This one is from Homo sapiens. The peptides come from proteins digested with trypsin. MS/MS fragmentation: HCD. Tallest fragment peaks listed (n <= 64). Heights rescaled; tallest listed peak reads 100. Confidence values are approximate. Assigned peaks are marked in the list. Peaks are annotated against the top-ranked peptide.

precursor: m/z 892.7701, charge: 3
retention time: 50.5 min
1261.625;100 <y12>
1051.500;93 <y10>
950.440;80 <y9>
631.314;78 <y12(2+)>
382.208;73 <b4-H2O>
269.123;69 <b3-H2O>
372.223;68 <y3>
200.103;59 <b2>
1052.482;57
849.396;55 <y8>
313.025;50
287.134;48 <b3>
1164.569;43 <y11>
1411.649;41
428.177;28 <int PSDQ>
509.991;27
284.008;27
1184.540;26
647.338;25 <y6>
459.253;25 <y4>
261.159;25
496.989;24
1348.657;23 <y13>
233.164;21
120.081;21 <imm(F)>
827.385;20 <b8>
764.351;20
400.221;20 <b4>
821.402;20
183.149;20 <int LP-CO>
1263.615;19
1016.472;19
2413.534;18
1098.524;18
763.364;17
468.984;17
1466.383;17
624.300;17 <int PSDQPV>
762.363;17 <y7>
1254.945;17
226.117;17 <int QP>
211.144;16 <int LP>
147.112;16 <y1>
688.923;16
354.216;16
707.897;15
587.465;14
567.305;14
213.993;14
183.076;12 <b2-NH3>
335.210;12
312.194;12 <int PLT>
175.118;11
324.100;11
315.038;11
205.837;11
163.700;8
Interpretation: AQSLPSDQPVGTFSPLTTSDTSSPQK
Confidence: firm
Other candidates: n/a
PTMs: none; Monoisotopic mass: 2675.2926 Da; Precursor error: -1.5 ppm; Explained intensity: 62%